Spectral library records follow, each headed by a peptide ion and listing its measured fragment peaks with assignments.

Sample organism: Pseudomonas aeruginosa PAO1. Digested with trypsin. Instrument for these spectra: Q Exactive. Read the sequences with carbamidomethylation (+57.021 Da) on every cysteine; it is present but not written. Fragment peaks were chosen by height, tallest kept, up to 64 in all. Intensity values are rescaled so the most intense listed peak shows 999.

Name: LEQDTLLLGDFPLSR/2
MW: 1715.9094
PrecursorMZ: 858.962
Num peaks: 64
120.081 125 Imm-F
129.102 43
136.075 150
175.119 80 y1+
210.025 38
212.103 33
215.138 162 a2+
240.097 52 internal EQ-H2O
243.133 183 b2+
244.092 116 internal QD
258.108 43 internal EQ
262.150 49 y2+
312.155 72 internal DTL-H2O
327.129 69 internal QDT-H2O
328.222 45 internal TLL
330.165 73 internal DTL
343.141 36
345.138 58 internal QDT
355.124 61 internal EQD-H2O
371.190 81 b3+
373.134 35 internal EQD
413.201 37
423.185 38
438.160 49
440.213 48
441.197 84
443.251 52 internal DTLL
456.171 49
458.222 37 a4+
472.286 275 y4+
486.220 92 b4+
551.244 36
554.283 80
556.333 42
569.256 93 b5-H2O+
571.310 62
572.294 36
587.265 117 b5+
588.318 137
619.354 678 y5+
637.322 49
655.329 42
672.354 39 a6+
682.339 106 b6-H2O+
699.354 50
700.350 178 b6+
716.376 33 y6-H2O+
728.320 42
728.891 41 y13-H2O++
734.383 123 y6+
750.405 37
791.403 999 y7+
795.426 63 b7-H2O+
813.435 85 b7+
815.435 33
891.383 39
904.486 767 y8+
944.485 34
945.490 39
1017.570 695 y9+
1130.653 308 y10+
1231.700 164 y11+
1346.729 194 y12+
1474.805 58
Reliability: confident, 99%

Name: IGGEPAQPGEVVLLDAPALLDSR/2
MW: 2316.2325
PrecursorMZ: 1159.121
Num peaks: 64
169.097 54
175.118 59 y1+
186.123 70
203.121 62
231.116 61
262.150 179 y2+
284.124 42 internal GEP
297.155 340 internal PAQ
345.223 164
357.175 62 b4+
377.178 50 y3+
410.239 54
413.221 56
490.259 55 y4+
525.267 52 b6+
526.299 53
540.242 73
542.295 69
572.281 56
600.276 54
625.329 56 a7+
636.297 76 b7-NH3+
653.324 269 b7+
742.389 43
756.333 49
771.434 187 y7+
842.473 356 y8+
863.431 81
875.963 61
903.397 64
921.411 45
957.496 172 y9+
981.032 69 y19++
981.538 112 y19++ isotope
982.511 50
1001.505 285
1004.526 50
1016.480 57
1034.488 170
1070.583 155 y10+
1072.539 204
1119.584 46
1129.570 66
1147.577 217
1150.602 54 precursor-NH3++
1170.623 869
1183.662 172 y11+
1185.631 162
1282.738 156 y12+
1283.724 211
1381.794 93 y13+
1396.796 66
1400.763 57
1543.859 44
1567.856 51 y15+
1568.874 57
1630.890 50
1631.895 67
1664.921 999 y16+
1717.928 68
1728.938 438
1729.935 641
1793.975 63
1962.046 44
Reliability: confident, 99%

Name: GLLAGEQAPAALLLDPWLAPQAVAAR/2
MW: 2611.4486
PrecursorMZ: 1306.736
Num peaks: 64
228.134 40
242.149 31 internal LAG
258.107 52 internal EQ
284.198 48 b3+
289.162 31
317.193 59 y3+
353.218 32 internal PAAL
359.174 32
375.234 32
386.166 44 internal AGEQ
457.205 33
504.277 37
541.297 33 b6+
556.270 31
570.283 30
627.311 58
669.354 58 b7+
694.411 102
695.380 47 y7-NH3+
704.394 30 y13++
712.408 397 y7+
716.326 40
722.389 48 b8-H2O+
723.372 42 b8-NH3+
733.351 41
740.390 159 b8+
746.343 38
783.448 199 y8+
889.476 66
893.396 51
894.421 37
896.540 54 y9+
908.481 44 b10+
964.439 81
979.515 51 b11+
990.516 42
991.520 46
1061.552 57
1082.604 30 y10+
1092.600 43 b12+
1162.635 30 y11-NH3+
1179.661 999 y11+
1191.588 49
1247.623 180
1294.688 196 y12+
1360.709 77
1407.768 148 y13+
1451.684 86
1452.688 105
1488.769 115
1520.860 147 y14+
1538.710 54
1539.720 85
1540.703 61
1587.844 52
1588.822 59
1633.945 115 y15+
1668.771 40
1704.970 65 y16+
1776.001 35 y17+
1815.836 41
1873.069 603 y18+
1944.111 129 y19+
2073.147 32
Reliability: confident, 99%

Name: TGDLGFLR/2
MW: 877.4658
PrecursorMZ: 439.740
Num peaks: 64
70.066 229
72.081 322
74.061 999 a1+
84.045 141
84.081 57
85.011 231
86.097 787 Imm-L/I
88.040 36 Imm-D
92.017 101
96.851 50
101.071 40
103.022 28
110.072 96
113.071 44
120.081 357 Imm-F
129.103 106
131.082 357 a2+
132.102 27
134.993 40
136.076 142
159.076 565 b2+
160.042 46
173.130 28
175.119 339 y1+
177.004 319
178.053 49
182.118 29
195.015 87
201.123 104
202.118 43
210.024 170
210.112 41
211.045 47
212.042 33
219.149 125
228.122 113
233.043 28
247.144 42
256.093 106 b3-H2O+
271.176 89 y2-NH3+
272.172 175
274.103 849 b3+
274.130 46
286.140 36 internal GDL
288.202 131 y2+
318.180 33 internal LGF
327.013 31
328.006 107
332.027 29
359.190 33
386.986 33
404.000 34
422.011 52
430.737 48 precursor-H2O++
435.271 119 y3+
486.726 42
492.294 906 y4+
519.280 44
522.719 34
605.378 433 y5+
631.379 114
632.363 50
720.402 185 y6+
777.430 163 y7+
Reliability: confident, 99%